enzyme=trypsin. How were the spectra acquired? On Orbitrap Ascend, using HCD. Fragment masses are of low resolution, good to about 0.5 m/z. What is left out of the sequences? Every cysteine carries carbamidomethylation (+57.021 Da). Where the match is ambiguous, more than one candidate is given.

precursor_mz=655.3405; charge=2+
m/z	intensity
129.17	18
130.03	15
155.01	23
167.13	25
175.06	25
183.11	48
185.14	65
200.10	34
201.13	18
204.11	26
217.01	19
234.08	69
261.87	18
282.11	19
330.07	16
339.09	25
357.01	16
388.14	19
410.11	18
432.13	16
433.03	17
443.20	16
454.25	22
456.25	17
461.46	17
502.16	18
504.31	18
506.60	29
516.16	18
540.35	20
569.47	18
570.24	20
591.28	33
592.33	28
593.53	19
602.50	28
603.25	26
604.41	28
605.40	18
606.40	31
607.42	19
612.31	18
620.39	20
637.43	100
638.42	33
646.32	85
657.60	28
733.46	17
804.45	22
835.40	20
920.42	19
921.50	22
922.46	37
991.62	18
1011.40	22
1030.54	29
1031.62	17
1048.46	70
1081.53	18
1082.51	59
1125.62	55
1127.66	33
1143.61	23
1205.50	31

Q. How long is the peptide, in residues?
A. Length: 10 residues.

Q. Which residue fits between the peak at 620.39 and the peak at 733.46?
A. Delta = 113.07; match: leucine or isoleucine (L/I) (residue mass 113.08).

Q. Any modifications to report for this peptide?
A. Yes. To report: a heavy SILAC label on R1 and a heavy SILAC label on R10.

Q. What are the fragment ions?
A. 185.14: y1 +R[Label:13C(6)15N(4)] | 804.45: y6 | 1030.54: y8 +PE | 1143.61: y9 +L | 620.39: b5 | 733.46: b6 +L | 1125.62: b9 +YND | 167.13: y1-H2O | 282.11: y2-H2O | 602.50: b5-H2O | 646.32: prec-H2O^2 | 1031.62: y8+i

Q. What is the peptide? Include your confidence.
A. {"R[Label:13C(6)15N(4)]LPENLYNDR[Label:13C(6)15N(4)]": "very high, 99%"}